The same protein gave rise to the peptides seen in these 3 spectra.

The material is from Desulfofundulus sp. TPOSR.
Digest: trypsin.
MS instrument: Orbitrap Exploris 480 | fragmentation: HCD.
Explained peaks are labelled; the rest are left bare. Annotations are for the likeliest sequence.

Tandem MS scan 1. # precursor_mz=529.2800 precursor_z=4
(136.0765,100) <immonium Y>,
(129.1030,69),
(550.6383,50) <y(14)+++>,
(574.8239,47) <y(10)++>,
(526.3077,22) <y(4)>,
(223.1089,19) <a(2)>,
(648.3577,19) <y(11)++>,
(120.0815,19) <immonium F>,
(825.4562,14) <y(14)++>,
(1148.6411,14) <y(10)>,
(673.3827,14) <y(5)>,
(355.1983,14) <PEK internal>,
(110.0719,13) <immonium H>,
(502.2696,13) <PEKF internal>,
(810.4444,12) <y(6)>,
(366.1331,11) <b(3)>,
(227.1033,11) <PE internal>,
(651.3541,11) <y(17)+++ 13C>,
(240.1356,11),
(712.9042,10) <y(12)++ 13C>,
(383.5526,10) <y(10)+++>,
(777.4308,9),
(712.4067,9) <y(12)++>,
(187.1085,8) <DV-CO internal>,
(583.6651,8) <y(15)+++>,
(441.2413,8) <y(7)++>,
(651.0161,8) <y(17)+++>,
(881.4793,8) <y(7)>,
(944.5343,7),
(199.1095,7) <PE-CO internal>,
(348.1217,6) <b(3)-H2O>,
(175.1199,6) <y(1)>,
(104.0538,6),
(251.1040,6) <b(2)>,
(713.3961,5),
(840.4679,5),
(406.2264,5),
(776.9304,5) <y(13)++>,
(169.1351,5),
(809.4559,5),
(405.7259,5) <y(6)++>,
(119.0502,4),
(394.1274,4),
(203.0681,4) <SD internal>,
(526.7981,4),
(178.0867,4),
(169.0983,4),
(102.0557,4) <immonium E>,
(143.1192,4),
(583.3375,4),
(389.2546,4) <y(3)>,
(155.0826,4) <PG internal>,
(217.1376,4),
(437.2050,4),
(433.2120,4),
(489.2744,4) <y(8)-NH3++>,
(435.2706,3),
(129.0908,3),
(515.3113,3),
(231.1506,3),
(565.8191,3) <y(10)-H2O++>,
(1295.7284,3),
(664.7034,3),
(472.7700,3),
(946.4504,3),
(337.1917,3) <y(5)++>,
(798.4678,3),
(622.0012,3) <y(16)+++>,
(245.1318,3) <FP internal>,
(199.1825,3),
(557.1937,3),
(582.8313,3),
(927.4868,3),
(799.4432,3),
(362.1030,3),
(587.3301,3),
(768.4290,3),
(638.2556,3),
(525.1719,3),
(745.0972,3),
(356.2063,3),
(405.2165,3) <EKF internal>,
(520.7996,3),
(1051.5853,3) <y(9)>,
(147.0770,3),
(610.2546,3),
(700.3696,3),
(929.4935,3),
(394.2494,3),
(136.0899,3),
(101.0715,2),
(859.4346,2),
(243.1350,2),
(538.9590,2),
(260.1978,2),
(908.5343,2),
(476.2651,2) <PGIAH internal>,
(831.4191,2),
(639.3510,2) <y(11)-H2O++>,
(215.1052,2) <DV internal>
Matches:
1. YSDVPEKFPGIAHFHTIR [0.99]

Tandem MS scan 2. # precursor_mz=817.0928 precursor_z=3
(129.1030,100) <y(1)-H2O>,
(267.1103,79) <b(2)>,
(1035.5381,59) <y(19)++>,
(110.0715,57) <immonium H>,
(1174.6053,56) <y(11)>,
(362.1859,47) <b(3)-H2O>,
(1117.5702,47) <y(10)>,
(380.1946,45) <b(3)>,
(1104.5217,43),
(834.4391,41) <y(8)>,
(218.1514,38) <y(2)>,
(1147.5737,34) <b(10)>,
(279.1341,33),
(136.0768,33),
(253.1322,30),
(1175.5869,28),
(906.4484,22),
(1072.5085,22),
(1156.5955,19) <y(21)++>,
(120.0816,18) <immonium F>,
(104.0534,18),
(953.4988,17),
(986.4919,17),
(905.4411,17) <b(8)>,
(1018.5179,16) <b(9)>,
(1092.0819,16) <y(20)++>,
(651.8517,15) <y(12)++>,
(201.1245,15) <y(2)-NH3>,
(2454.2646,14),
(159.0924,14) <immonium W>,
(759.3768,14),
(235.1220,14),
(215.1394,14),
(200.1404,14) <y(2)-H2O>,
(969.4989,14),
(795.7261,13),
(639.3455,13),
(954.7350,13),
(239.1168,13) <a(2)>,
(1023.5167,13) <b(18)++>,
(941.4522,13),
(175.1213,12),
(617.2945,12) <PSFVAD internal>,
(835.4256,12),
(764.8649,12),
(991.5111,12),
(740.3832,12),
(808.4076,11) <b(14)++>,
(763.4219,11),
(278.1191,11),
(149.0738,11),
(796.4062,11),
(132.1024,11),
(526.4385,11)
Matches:
1. HEIPAVEELEKGPWPSFVADAK [0.99]

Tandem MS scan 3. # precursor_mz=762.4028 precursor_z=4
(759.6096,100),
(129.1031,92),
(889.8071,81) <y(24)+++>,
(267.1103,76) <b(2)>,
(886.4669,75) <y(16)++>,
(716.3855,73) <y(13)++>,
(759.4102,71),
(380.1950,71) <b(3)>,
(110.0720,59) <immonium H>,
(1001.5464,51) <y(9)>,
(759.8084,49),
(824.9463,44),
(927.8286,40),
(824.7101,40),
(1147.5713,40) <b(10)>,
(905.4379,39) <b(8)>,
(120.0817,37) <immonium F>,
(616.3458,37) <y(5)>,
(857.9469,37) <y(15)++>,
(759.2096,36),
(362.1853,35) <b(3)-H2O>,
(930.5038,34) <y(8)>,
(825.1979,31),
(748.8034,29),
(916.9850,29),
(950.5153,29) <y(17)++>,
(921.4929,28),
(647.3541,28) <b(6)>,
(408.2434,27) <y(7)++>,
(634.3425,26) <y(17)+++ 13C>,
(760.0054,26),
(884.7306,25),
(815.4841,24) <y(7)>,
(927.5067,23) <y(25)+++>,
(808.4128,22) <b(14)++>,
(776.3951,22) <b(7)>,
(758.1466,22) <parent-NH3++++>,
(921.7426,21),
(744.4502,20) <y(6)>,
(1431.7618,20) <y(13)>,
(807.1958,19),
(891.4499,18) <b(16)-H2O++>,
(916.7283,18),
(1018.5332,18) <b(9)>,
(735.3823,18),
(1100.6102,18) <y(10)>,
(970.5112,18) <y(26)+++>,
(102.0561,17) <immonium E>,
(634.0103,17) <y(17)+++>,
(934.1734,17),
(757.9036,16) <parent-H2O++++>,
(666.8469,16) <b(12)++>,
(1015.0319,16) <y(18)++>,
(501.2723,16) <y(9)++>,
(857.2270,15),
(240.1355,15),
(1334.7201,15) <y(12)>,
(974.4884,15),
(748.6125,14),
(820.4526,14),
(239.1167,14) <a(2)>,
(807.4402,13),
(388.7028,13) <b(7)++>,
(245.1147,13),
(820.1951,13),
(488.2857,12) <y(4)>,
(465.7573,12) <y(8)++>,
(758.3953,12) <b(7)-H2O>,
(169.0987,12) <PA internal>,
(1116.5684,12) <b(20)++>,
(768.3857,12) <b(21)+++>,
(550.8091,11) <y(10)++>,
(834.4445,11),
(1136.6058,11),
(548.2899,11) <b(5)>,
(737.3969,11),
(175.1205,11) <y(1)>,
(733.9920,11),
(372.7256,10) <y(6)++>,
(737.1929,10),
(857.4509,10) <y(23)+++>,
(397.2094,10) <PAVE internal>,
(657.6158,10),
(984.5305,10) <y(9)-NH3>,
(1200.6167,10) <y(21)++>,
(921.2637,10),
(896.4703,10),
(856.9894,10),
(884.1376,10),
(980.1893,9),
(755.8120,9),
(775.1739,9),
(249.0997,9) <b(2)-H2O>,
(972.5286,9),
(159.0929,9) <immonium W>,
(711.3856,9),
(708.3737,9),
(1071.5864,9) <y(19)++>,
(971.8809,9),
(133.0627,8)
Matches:
1. HEIPAVEELEKGPWPSFVADAKQEALR [0.99]

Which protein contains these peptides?
Dissimilatory sulfite reductase alpha subunit (SAMN02745219_00872, A0A1M6D9M2, Desulfofundulus thermosubterraneus).

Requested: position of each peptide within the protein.
HEIPAVEELEKGPWPSFVADAK (39-60), HEIPAVEELEKGPWPSFVADAKQEALR (39-65), YSDVPEKFPGIAHFHTIR (118-135).

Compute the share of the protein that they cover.
Of the 471 residues in the protein, the peptides cover 45, or 10%.